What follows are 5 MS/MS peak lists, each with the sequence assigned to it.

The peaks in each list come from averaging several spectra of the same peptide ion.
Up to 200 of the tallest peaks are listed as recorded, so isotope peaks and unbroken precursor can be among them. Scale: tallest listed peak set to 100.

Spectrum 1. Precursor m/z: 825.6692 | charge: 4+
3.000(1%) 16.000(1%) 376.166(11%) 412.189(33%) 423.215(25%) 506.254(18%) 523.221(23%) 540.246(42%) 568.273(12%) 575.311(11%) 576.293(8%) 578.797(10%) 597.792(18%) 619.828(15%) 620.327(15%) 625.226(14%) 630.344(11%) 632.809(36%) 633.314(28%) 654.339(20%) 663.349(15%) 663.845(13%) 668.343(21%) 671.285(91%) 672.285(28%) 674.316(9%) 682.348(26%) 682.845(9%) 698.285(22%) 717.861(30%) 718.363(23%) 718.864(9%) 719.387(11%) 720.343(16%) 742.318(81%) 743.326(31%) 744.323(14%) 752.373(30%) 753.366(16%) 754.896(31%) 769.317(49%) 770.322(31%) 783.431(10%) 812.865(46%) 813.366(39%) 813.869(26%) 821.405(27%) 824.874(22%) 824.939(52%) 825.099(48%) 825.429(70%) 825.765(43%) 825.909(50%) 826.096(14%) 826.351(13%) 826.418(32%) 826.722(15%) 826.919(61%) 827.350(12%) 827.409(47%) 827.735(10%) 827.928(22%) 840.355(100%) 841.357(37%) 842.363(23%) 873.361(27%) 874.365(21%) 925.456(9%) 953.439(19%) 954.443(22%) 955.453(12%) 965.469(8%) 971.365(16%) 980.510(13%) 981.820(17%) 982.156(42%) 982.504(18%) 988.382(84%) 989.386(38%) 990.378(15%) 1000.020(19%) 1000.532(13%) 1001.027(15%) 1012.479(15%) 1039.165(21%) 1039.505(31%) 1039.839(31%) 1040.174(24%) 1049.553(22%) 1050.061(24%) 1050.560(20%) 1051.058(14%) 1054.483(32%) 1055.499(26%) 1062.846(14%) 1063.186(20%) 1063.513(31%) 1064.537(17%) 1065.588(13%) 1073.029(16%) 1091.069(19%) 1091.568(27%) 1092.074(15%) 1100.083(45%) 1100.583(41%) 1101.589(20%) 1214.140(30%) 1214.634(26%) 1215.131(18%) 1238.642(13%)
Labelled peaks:
- 671.285: y5
- 988.382: y8
- 742.318: y6
- 812.865: y14 2+
- 1100.083: b21 2+
- 982.156: y26 3+ isotope
- 540.246: y4
- 1100.583: b21 2+ isotope
- 813.366: y14 2+ isotope
- 989.386: y8 isotope
- 632.809: b12 2+
- 412.189: y3
- 743.326: y6 isotope
- 1063.513: y29 3+ 2nd isotope
- 1039.839: y28 3+ 2nd isotope
- 1039.505: y28 3+ isotope
- 717.861: b14 2+
- 1214.140: b23 2+
- 633.314: b12 2+ isotope
- 672.285: y5 isotope
- 821.405: precursor-NH3 4+
- 1091.568: b21-H2O 2+ isotope
- 873.361: y7
- 682.348: b13 2+
- 1214.634: b23 2+ isotope
- 813.869: y14 2+ 2nd isotope
- 423.215: int(PPEV)
- 1050.061: b20 2+ isotope
- 1040.174: y28 3+ 3rd isotope
- 523.221: y4-NH3
- 718.363: b14 2+ isotope
- 1049.553: b20 2+
- 874.365: y7 isotope
- 1039.165: y28 3+
- 1050.560: b20 2+ 2nd isotope
- 1063.186: y29 3+ isotope
- 1091.069: b21-H2O 2+
- 1000.020: b19 2+
- 1215.131: b23 2+ 2nd isotope
- 982.504: y26 3+ 2nd isotope
- 981.820: y26 3+
- 1064.537: b10
- 971.365: y8-NH3
- 990.378: y8 2nd isotope
- 1001.027: b19 2+ 2nd isotope
- 1092.074: b21-H2O 2+ 2nd isotope
- 1062.846: y29 3+
- 744.323: y6 2nd isotope
- 1051.058: b20 2+ 3rd isotope
- 1000.532: b19 2+ isotope
- 568.273: b6
- 682.845: b13 2+ isotope
- 718.864: b14 2+ 2nd isotope
- 965.469: b9
Possible sequences:
1) LAGDPNLHFVEAVALKPPEVTIDMAMQQQH [99%]
Molecular formula: C146H231N39O44S2 | Calculated monoisotopic mass: 3298.6479 Da | Bonds covered: 19 of 29

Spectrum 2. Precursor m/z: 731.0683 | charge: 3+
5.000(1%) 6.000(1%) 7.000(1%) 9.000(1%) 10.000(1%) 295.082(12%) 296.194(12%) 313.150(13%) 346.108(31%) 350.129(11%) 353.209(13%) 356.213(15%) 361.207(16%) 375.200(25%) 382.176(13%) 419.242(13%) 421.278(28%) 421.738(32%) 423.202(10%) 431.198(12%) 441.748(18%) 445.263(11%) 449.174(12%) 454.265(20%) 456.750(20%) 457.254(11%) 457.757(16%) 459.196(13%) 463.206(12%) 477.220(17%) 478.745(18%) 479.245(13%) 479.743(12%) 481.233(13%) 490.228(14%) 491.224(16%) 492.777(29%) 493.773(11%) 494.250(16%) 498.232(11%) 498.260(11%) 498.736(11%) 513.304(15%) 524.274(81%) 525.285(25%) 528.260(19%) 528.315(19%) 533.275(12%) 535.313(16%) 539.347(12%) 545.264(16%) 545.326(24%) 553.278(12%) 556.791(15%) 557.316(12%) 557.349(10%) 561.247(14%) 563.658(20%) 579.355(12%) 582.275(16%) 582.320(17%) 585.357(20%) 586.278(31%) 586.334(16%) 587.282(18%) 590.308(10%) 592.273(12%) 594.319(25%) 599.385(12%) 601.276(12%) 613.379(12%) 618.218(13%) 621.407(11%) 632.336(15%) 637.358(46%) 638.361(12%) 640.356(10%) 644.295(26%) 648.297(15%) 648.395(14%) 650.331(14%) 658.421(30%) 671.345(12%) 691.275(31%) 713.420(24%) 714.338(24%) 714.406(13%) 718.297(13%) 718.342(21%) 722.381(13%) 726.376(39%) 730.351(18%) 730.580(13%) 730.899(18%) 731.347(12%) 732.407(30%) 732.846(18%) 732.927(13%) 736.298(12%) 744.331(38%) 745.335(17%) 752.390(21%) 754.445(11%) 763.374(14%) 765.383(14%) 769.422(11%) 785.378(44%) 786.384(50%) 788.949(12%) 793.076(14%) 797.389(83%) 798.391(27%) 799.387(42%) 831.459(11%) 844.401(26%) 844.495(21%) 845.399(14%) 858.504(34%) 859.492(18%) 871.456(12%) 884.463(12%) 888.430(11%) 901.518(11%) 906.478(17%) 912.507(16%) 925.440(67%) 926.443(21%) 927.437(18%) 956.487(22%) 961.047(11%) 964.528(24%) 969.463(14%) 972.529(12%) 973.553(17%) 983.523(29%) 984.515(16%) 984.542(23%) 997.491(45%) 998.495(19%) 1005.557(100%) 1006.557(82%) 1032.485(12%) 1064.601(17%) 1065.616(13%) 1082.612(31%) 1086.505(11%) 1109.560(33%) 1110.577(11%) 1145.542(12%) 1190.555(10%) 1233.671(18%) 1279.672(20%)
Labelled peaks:
- 797.389: y6
- 524.274: y4
- 925.440: y7
- 637.358: y5
- 1109.560: y9
- 1082.612: b11
- 983.523: b10
- 798.391: y6 isotope
- 525.285: y4 isotope
- 713.420: b7
- 984.542: b10 isotope
- 926.443: y7 isotope
- 454.265: b5-H2O
- 1279.672: y11
- 585.357: b6
- 927.437: y7 2nd isotope
- 1064.601: b11-H2O
- 984.515: b10 isotope
- 912.507: b9
- 361.207: y3
- 490.228: y8-NH3 2+
- 1065.616: b11-H2O isotope
- 296.194: b3-H2O
- 638.361: y5 isotope
- 1110.577: y9 isotope
Possible sequences:
1) ISLSAIQQAAVLAQC(cam)LYVSR [99%]
Molecular formula: C96H163N27O29S | Calculated monoisotopic mass: 2190.1831 Da | Bonds covered: 10 of 19

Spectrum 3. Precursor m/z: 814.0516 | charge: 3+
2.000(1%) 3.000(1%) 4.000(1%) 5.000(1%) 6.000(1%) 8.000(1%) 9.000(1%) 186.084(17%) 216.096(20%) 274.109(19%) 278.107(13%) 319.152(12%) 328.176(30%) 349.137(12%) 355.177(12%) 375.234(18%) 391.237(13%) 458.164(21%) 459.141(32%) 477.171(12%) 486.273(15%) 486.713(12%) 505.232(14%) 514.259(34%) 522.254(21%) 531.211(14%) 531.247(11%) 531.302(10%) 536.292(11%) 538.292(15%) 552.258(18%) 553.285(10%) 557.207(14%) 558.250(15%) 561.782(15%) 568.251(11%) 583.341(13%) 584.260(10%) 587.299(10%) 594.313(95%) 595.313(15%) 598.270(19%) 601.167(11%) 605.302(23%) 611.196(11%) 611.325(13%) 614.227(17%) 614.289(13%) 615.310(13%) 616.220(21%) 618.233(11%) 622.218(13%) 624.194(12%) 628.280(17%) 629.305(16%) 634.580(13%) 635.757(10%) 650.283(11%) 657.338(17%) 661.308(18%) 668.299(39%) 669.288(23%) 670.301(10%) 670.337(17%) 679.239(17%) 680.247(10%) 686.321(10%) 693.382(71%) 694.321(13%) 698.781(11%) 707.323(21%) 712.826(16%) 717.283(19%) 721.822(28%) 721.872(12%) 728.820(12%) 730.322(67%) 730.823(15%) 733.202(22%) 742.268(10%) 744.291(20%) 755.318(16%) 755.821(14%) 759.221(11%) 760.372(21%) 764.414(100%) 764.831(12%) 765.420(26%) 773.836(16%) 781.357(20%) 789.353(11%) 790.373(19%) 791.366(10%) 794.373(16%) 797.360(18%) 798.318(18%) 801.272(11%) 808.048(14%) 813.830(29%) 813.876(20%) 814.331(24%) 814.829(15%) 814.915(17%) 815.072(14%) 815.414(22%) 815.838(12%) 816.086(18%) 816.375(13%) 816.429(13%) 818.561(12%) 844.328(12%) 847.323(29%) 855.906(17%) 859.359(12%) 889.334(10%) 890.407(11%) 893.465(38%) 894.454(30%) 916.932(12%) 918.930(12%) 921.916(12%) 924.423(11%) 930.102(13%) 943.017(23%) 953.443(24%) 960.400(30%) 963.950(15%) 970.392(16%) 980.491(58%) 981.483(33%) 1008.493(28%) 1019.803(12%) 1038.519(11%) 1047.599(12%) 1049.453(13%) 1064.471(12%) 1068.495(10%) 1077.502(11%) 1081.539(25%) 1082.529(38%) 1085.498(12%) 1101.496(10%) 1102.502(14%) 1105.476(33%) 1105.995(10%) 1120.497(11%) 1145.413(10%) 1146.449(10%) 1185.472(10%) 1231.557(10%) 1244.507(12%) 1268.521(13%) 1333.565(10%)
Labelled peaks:
- 764.414: y8
- 594.313: y6
- 693.382: y7
- 730.322: b6
- 980.491: y10
- 893.465: y9
- 514.259: b4
- 1105.476: y20-H2O 2+
- 981.483: y10 isotope
- 894.454: y9 isotope
- 328.176: b3
- 765.420: y8 isotope
- 1081.539: y11
- 661.308: y13-H2O 2+
- 670.337: y13 2+
- 855.906: y16 2+
- 970.392: b8-H2O
- 963.950: y18 2+
- 595.313: y6 isotope
- 808.048: precursor-H2O 3+
- 615.310: b5
- 278.107: int(GYG)
- 1064.471: y11-NH3
- 859.359: b7
- 791.366: y15 2+
- 1105.995: y20-NH3 2+
- 1101.496: b9
Possible sequences:
1) IVDWTDEELEQ(deam)TSEAVGYGAVK [99%]
Molecular formula: C107H162N24O41 | Calculated monoisotopic mass: 2439.1329 Da | Bonds covered: 12 of 21

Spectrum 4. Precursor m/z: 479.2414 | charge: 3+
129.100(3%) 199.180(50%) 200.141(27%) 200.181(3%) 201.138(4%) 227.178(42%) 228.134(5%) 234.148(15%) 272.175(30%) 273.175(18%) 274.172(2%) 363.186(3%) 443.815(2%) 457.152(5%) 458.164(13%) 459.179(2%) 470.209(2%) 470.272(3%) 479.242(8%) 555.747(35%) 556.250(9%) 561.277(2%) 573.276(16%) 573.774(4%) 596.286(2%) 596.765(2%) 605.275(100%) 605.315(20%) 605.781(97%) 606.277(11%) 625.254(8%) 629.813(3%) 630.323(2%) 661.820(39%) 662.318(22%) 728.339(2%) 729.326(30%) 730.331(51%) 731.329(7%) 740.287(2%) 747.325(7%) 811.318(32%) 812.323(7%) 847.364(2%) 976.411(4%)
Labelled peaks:
- 605.275: y11 2+
- 605.781: y11 2+ isotope
- 199.180: a2
- 227.178: b2
- 661.820: y12 2+
- 555.747: y10 2+
- 811.318: y7
- 200.141: int(KA)
- 662.318: y12 2+ isotope
- 573.276: y11-CH4SO 2+
- 234.148: y2
- 606.277: y11 2+ 2nd isotope
- 556.250: y10 2+ isotope
- 479.242: precursor 3+
- 625.254: y5
- 747.325: y7-CH4SO
- 812.323: y7 isotope
- 573.774: y11-CH4SO 2+ isotope
- 129.100: y1-H2O
- 363.186: y3
- 629.813: y12-CH4SO 2+
- 200.181: a2 isotope
- 470.209: y8 2+
- 596.286: y11-H2O 2+
- 596.765: y11-NH3 2+
- 740.287: y6
- 630.323: y12-CH4SO 2+ isotope
Possible sequences:
1) ILVGNKADM(ox)DESK [99%]
Molecular formula: C59H102N16O23S | Calculated monoisotopic mass: 1434.7024 Da | Bonds covered: 9 of 12

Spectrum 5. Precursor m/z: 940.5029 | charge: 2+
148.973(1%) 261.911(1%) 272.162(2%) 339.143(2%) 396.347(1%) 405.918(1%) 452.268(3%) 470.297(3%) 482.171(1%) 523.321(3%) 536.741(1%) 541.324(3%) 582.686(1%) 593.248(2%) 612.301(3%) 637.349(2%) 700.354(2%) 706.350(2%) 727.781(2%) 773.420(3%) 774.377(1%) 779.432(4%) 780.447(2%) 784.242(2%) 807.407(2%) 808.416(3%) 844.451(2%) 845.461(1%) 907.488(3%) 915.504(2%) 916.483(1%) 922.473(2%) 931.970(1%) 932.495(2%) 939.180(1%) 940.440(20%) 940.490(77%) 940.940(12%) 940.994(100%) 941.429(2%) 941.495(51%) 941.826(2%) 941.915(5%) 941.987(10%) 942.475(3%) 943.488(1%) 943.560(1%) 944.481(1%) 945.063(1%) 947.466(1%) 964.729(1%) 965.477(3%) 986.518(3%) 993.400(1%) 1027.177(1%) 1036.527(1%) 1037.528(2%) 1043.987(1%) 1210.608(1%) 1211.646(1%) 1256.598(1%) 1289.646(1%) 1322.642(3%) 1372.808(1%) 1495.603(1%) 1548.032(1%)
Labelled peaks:
- 940.994: precursor 2+ isotope
- 940.490: precursor 2+
- 941.495: precursor 2+ 2nd isotope
- 941.987: precursor 2+ 3rd isotope
- 779.432: a8
- 452.268: b5-H2O
- 541.324: b6
- 470.297: b5
- 1322.642: b14
- 523.321: b6-H2O
- 965.477: b10
- 986.518: y11
- 773.420: y8
- 807.407: b8
- 844.451: y9
- 780.447: a8 isotope
- 915.504: y10
- 845.461: y9 isotope
- 1210.608: y13
- 1036.527: b11
- 947.466: b10-H2O
- 931.970: precursor-NH3 2+
Possible sequences:
1) GTVVLAEHSAAATNAGAIAR [90%]
Molecular formula: C79H134N26O27 | Calculated monoisotopic mass: 1878.9912 Da | Bonds covered: 9 of 19

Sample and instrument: Sample source (organism): Zea mays. Fragment ions were generated by CID.